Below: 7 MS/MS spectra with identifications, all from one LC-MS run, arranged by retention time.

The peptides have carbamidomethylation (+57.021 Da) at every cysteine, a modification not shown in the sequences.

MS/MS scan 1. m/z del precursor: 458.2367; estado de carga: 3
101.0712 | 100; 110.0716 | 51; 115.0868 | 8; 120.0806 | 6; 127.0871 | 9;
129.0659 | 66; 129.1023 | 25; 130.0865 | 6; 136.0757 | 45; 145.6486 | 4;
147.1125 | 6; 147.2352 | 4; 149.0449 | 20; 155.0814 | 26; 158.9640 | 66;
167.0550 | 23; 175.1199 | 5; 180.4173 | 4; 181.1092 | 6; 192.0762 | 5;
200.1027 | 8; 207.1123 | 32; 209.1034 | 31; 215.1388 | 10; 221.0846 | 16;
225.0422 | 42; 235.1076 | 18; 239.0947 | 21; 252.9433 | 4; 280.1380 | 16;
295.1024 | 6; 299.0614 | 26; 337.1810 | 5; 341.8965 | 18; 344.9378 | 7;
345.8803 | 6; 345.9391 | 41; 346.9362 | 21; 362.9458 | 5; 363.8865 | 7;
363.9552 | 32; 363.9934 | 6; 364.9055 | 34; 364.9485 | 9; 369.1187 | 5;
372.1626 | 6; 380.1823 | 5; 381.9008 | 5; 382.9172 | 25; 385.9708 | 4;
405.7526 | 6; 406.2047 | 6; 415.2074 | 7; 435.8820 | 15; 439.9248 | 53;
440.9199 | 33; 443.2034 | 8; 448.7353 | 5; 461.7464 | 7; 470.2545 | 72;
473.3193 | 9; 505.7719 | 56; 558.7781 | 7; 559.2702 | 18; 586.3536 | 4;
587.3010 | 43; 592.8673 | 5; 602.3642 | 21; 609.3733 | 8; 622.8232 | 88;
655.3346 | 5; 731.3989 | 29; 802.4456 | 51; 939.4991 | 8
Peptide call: GAAYAHAEEGIRK, probability 0.99
Formula: C59H93N19O19
Calculated mass: 1371.6895 Da
Error: -0.9 ppm
Intensity explained: 52%
Source protein: 2-hydroxyacyl-CoA lyase (HACL1, A0ABI7ZXF7)
Annotated peaks: y1 147.1125, y4 473.3193, y5 602.3642, y6 731.3989, y7 802.4456, y8 939.4991, y8^2 470.2545, y9^2 505.7719, y10^2 587.3010, y11^2 622.8232, b2 129.0659, b3 200.1027, y1-H2O 129.1023, y1-NH3 130.0865, a2 101.0712, internal AH-CO 181.1092, internal AY-CO 207.1123, internal AH 209.1034, internal AY 235.1076, internal AHA 280.1380, internal AYAH 443.2034, Imm-H 110.0716, Imm-Y 136.0757

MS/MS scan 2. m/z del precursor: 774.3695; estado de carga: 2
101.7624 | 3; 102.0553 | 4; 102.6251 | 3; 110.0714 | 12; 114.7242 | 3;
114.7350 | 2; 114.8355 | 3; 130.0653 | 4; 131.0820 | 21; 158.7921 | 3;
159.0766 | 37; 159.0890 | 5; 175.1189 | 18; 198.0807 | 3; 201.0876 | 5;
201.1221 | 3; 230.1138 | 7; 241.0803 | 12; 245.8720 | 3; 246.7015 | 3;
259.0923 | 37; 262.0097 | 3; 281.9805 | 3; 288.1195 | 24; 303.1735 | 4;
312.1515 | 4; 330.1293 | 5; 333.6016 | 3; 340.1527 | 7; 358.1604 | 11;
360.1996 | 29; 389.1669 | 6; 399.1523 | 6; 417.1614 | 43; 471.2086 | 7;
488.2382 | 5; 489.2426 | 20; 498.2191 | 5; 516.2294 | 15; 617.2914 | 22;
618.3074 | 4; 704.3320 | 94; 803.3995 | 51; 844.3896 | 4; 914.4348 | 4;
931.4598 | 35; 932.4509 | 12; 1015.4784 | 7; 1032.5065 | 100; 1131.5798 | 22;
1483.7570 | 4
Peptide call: SAEEVTQVSQEGQR, probability 0.99
Formula: C61H102N20O27
Calculated mass: 1546.7223 Da
Error: +1.4 ppm
Intensity explained: 85%
Source protein: enoyl-CoA hydratase (HADHA, A0ABI7XMS2)
Annotated peaks: y1 175.1189, y2 303.1735, y3 360.1996, y4 489.2426, y6 704.3320, y7 803.3995, y8 931.4598, y9 1032.5065, y10 1131.5798, b2 159.0766, b3 288.1195, b4 417.1614, b5 516.2294, y8-NH3 914.4348, y9-NH3 1015.4784, b4-H2O 399.1523, b5-H2O 498.2191, a2 131.0820, a4 389.1669, a5 488.2382, internal AE 201.0876, internal VT 201.1221, internal TQ 230.1138, internal EE-H2O 241.0803, internal EE 259.0923, internal AEE 330.1293, internal EEV-H2O 340.1527, internal EEV 358.1604, Imm-E 102.0553

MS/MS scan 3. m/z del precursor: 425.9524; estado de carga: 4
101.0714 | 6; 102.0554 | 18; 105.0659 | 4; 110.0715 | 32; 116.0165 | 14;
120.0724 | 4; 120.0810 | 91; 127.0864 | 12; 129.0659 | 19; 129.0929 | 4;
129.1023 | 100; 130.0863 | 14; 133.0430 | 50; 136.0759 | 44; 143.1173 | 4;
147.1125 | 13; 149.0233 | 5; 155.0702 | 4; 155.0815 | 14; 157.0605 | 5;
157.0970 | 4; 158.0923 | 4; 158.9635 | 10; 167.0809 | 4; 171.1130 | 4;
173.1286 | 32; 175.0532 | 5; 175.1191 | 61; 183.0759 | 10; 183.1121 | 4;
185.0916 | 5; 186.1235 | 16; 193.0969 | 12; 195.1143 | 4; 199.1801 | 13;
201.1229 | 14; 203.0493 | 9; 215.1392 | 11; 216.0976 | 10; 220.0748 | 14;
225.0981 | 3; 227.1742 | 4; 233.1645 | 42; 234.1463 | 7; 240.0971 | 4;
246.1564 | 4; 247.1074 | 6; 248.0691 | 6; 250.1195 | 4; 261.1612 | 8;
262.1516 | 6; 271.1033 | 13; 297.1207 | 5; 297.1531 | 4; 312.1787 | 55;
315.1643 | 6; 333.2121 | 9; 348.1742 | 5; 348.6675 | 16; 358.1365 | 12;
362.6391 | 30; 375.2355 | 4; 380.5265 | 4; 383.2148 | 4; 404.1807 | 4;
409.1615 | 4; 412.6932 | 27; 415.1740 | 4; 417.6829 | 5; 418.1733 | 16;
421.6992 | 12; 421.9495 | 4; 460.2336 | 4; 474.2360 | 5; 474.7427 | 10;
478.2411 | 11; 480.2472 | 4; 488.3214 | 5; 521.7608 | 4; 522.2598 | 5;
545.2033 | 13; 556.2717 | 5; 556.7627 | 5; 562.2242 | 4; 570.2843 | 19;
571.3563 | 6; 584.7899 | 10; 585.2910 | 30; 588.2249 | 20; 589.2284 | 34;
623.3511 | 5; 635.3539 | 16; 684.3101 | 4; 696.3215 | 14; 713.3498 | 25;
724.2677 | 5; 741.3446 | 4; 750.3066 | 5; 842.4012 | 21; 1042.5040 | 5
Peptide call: CSGKEPSLEQCLHR, probability 0.99
Formula: C68H113N23O24S2
Calculated mass: 1699.7770 Da
Error: +2.0 ppm
Intensity explained: 36%
Source protein: SRCR domain-containing protein (PRSS12, A0ABI7X0T3)
Annotated peaks: y1 175.1191, y2 312.1787, y4 585.2910, y5 713.3498, y6 842.4012, y6^2 421.6992, y7^2 478.2411, y8 1042.5040, y8^2 521.7608, y8^3 348.1742, y9^2 570.2843, y9^3 380.5265, b2 248.0691, b5 562.2242, y1-NH3 158.0923, y5-NH3 696.3215, y5-NH3^2 348.6675, y6-H2O^2 412.6932, b4-H2O 415.1740, b5-NH3 545.2033, a1 133.0430, a2 220.0748, internal GKE-H2O 297.1531, internal GKE 315.1643, Imm-Q 101.0714, Imm-E 102.0554, Imm-H 110.0715, y8^2 M+1 522.2598

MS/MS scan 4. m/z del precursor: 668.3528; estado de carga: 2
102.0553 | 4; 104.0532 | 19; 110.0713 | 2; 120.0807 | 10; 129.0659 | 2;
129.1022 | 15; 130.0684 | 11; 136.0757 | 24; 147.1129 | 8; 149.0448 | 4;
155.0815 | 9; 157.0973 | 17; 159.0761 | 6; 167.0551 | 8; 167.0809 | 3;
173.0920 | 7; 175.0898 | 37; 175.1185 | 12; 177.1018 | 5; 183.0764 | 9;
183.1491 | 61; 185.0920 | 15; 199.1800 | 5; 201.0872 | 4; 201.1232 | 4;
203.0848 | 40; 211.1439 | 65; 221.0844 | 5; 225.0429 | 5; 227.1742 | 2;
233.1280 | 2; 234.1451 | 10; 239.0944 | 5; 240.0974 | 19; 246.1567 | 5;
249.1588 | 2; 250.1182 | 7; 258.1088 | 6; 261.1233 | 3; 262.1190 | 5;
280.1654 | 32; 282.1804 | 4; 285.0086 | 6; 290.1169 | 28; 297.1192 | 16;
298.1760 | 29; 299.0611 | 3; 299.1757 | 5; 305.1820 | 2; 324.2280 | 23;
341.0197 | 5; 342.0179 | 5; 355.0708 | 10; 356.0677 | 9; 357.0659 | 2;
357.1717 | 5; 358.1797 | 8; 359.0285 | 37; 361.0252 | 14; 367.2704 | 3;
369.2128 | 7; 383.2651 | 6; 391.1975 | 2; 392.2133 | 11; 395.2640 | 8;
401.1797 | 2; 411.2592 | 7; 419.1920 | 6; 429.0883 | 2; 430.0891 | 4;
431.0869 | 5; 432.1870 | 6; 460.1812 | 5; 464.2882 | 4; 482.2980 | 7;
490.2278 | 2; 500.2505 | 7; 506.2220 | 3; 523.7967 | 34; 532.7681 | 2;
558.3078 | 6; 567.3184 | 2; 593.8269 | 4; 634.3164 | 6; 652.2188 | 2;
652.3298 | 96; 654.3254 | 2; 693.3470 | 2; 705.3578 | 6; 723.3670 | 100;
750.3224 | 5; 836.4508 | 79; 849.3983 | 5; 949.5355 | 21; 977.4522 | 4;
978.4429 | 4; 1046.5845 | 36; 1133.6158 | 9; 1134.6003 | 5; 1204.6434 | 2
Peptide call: MASPLIAPYSASK, probability 0.99
Formula: C60H98N14O18S
Calculated mass: 1334.6904 Da
Error: +0.5 ppm
Intensity explained: 72%
Annotated peaks: y1 147.1129, y2 234.1451, y3 305.1820, y4 392.2133, y6 652.3298, y7 723.3670, y8 836.4508, y9 949.5355, y10 1046.5845, y10^2 523.7967, y11 1133.6158, y11^2 567.3184, b2 203.0848, b3 290.1169, b5 500.2505, y1-H2O 129.1022, y6-H2O 634.3164, y7-H2O 705.3578, y11-H2O^2 558.3078, y12-H2O^2 593.8269, a2 175.0898, a3 262.1190, internal SP-CO 157.0973, internal AS 159.0761, internal SP-H2O 167.0809, internal PL-CO 183.1491, internal SP 185.0920, internal LI-CO 199.1800, internal PL 211.1439, internal LI 227.1742, internal PY-CO 233.1280, internal PY 261.1233, internal SPL-H2O 280.1654, internal IAP 282.1804, internal SPL 298.1760, internal PLI 324.2280, internal ASPL 369.2128, internal PLIA 395.2640, internal SPLI 411.2592, internal APYS 419.1920, internal PYSAS 506.2220, Imm-M 104.0532, Imm-Y 136.0757

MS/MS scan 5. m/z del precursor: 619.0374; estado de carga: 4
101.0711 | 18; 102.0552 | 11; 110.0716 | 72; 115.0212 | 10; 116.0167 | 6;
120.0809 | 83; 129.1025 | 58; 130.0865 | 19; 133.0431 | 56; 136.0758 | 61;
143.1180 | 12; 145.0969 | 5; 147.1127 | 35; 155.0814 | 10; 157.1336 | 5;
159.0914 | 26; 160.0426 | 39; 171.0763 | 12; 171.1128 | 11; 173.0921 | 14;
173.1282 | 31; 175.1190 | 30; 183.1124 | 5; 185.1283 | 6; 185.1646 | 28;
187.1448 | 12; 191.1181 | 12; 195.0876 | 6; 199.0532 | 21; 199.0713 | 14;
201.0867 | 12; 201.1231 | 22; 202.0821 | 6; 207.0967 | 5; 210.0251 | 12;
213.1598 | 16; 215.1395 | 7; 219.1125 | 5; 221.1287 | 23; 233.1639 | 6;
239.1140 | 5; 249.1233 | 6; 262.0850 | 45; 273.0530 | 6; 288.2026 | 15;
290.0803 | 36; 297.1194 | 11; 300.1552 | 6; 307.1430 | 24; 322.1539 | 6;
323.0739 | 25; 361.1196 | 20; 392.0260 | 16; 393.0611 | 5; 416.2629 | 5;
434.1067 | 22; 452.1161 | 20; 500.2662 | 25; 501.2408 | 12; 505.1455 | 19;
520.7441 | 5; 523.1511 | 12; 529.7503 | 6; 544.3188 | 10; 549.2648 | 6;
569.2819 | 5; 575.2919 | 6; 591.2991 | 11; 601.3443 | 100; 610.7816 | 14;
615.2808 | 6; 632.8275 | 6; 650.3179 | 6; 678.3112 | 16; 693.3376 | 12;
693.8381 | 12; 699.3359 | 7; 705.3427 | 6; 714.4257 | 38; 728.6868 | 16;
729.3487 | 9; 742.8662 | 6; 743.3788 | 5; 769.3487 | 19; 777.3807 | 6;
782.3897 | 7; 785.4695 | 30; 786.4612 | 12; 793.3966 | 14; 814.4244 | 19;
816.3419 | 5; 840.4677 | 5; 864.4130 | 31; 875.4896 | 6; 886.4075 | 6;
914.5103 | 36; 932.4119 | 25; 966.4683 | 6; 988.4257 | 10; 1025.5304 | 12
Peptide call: CEAFGWHTVIVDGHSVEELCK, probability 0.99
Formula: C108H161N29O34S2
Calculated mass: 2472.1202 Da
Error: +0.1 ppm
Intensity explained: 36%
Source protein: Transketolase (TKT, A0ABI7YVR3)
Annotated peaks: y1 147.1127, y2 307.1430, y4 549.2648, y5 678.3112, y6 777.3807, y7 864.4130, y8^2 501.2408, y9^2 529.7503, y12^2 693.3376, y13^2 742.8662, y14^2 793.3966, y19^3 728.6868, b2 290.0803, b3 361.1196, y1-H2O 129.1025, y1-NH3 130.0865, y9-H2O^2 520.7441, a1 133.0431, a2 262.0850, Imm-E 102.0552, Imm-H 110.0716, Imm-F 120.0809, Imm-W 159.0914, y12^2 M+1 693.8381

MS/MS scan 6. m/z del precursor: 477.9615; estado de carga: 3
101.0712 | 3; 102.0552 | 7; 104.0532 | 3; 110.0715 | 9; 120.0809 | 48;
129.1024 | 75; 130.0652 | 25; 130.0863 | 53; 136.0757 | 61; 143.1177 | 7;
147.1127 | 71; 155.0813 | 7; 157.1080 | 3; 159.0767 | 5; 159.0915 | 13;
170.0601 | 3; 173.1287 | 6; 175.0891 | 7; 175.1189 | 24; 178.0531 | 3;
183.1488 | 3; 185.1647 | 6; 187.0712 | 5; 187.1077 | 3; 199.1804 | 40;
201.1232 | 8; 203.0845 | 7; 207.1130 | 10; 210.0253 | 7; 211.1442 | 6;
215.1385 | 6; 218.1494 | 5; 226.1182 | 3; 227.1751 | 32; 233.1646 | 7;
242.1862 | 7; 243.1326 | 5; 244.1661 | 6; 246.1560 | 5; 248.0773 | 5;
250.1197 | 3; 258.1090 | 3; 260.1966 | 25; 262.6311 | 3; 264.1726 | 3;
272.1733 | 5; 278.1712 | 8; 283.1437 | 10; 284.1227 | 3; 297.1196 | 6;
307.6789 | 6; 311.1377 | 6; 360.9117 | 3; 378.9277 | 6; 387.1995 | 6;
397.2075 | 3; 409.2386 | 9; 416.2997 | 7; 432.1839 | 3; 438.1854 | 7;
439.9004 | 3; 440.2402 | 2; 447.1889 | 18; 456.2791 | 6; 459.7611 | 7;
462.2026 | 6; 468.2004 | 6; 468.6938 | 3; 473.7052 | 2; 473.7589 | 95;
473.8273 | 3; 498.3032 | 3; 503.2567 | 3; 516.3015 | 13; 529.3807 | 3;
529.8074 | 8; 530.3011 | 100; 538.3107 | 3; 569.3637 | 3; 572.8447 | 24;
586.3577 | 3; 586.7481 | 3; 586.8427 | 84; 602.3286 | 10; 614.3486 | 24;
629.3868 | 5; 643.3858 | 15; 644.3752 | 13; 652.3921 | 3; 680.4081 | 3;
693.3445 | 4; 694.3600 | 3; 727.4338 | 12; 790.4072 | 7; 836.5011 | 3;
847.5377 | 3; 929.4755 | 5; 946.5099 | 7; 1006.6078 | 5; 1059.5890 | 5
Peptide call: RRLEVYELLLK, probability 0.99
Formula: C66H114N18O17
Calculated mass: 1430.8609 Da
Error: +1.2 ppm
Intensity explained: 58%
Source protein: Inter-alpha-trypsin inhibitor heavy chain 4 (ITIH4, A0ABI7XZM6)
Annotated peaks: y1 147.1127, y2 260.1966, b2^2 157.1080, b4^2 278.1712, b6^2 409.2386, b7 946.5099, b7^2 473.7589, b8 1059.5890, b8^2 530.3011, b9^2 586.8427, b10^2 643.3858, y1-H2O 129.1024, y1-NH3 130.0863, y2-H2O 242.1862, y10-H2O^2 629.3868, b4-NH3 538.3107, b7-NH3 929.4755, internal LL-CO 199.1804, internal LE-CO 215.1385, internal LL 227.1751, internal LE 243.1326, internal RLEV 498.3032, Imm-E 102.0552, Imm-Y 136.0757

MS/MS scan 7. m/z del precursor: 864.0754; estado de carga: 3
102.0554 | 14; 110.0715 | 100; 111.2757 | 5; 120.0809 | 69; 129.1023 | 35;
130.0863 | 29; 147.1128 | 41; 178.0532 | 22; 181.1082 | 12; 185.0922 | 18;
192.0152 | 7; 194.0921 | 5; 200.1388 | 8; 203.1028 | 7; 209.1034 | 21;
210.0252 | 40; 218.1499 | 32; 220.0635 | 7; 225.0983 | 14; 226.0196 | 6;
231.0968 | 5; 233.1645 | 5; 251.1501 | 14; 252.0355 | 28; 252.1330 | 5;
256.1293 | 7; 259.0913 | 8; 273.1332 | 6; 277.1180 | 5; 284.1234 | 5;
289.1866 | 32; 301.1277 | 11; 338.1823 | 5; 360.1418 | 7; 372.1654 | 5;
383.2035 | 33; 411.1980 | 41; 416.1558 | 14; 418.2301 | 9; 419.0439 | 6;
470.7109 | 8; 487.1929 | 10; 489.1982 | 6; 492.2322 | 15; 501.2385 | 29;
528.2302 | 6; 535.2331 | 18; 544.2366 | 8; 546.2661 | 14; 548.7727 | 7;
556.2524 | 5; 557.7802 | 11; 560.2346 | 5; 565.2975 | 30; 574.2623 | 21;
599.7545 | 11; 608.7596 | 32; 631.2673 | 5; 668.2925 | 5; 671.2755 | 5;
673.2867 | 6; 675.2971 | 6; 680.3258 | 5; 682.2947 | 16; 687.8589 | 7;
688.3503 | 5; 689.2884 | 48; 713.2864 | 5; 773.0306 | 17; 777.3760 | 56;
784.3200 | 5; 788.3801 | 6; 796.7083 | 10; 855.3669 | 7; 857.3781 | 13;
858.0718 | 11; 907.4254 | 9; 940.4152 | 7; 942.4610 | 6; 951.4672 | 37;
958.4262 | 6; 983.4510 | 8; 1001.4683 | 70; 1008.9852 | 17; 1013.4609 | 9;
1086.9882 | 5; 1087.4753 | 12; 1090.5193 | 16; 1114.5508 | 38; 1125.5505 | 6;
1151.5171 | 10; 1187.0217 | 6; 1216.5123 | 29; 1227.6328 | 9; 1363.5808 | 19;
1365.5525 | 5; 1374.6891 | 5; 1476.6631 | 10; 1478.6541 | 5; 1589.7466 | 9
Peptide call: TTAHYDPATEEFILHSPDFEAAK, probability 0.99
Formula: C117H168N28O39
Calculated mass: 2589.2023 Da
Error: +0.8 ppm
Intensity explained: 88%
Source protein: Acyl-coenzyme A oxidase (ACOX3, A0ABI7Z2U2)
Annotated peaks: y1 147.1128, y2 218.1499, y3 289.1866, y4 418.2301, y5 565.2975, y6 680.3258, y7 777.3760, y9 1001.4683, y9^2 501.2385, y10 1114.5508, y10^2 557.7802, y11 1227.6328, y12^2 687.8589, y17^2 951.4672, y18^2 1008.9852, y19^2 1090.5193, y20^3 773.0306, y21^3 796.7083, b2 203.1028, b4 411.1980, b5 574.2623, b6 689.2884, b8 857.3781, b9 958.4262, b10 1087.4753, b10^2 544.2366, b11 1216.5123, b11^2 608.7596, b12 1363.5808, b12^2 682.2947, b13 1476.6631, b14 1589.7466, b16^2 907.4254, b18^2 1013.4609, b19^2 1086.9882, b20^2 1151.5171, y1-H2O 129.1023, y1-NH3 130.0863, y2-H2O 200.1388, y9-H2O 983.4510, y9-H2O^2 492.2322, y10-H2O^2 548.7727, y17-H2O^2 942.4610, b2-H2O 185.0922, b3-H2O 256.1293, b5-H2O 556.2524, b6-H2O 671.2755, b9-H2O 940.4152, b9-H2O^2 470.7109, b10-H2O^2 535.2331, b11-H2O^2 599.7545, b12-H2O^2 673.2867, a4 383.2035, a5 546.2661, precursor-H2O^3 858.0718, internal AH-CO 181.1082, internal AH 209.1034, internal HS 225.0983, internal TE 231.0968, internal LH 251.1501, internal EE 259.0913, internal HY-CO 273.1332, internal EF 277.1180, internal DPA 284.1234, internal HY 301.1277, internal LHS 338.1823, internal TEE 360.1418, internal AHY 372.1654, internal HYD 416.1558, internal AHYD 487.1929, internal PDFE 489.1982, internal PATEE 528.2302, internal PDFEA 560.2346, internal PDFEAA 631.2673, internal PATEEF 675.2971, Imm-E 102.0554, Imm-H 110.0715, Imm-F 120.0809

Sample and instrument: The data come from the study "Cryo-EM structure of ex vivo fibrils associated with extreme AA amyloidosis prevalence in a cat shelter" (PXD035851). The sample was taken from Felis catus. Recorded for this sample: strain: domestic short hair; material: kidney; health: AA amyloidosis with renal failure; setting: animal shelter. Enzyme: trypsin. Mass spectrometer Q Exactive, fragmentation HCD.